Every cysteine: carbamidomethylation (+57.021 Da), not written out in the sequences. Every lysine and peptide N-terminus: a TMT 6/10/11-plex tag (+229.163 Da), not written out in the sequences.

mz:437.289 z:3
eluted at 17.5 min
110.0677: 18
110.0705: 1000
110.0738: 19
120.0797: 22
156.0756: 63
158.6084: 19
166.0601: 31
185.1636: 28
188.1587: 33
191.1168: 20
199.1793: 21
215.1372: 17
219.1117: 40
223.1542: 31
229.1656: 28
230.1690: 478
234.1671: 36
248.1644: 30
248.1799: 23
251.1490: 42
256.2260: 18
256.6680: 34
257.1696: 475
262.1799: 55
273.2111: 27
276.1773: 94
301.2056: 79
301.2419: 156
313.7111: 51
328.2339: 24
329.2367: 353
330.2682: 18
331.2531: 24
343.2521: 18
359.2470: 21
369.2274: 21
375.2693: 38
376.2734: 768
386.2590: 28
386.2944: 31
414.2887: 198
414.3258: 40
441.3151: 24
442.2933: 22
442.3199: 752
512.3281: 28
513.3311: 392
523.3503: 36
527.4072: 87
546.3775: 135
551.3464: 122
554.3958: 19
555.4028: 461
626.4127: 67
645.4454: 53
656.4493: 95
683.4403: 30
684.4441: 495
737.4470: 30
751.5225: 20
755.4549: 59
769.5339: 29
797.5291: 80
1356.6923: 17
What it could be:
- VLIELHK | 99%
Modifications: only the fixed ones | Chemical formula: C56[13C]8H110N12[15N]2O14 | Calculated mass: 1308.8535 Da | Explained intensity: 79% | Backbone bonds with an ion: 6 of 6 | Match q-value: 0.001
Fragment matches:
110.0705	immonium H
223.1542	LH-CO internal
230.1690	intact tag
251.1490	LH internal
257.1696	y(2)++
301.2419	a(1)
313.7111	y(3)++
329.2367	b(1)
359.2470	y(1)-NH3
369.2274	y(4)-H2O++
376.2734	y(1)
414.3258	a(2)
442.3199	b(2)
513.3311	y(2)
527.4072	a(3)
555.4028	b(3)
626.4127	y(3)
656.4493	a(4)
684.4441	b(4)
737.4470	y(4)-H2O
755.4549	y(4)
769.5339	a(5)
797.5291	b(5)

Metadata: Proteins were subjected to digestion with trypsin. Dissociation method: HCD.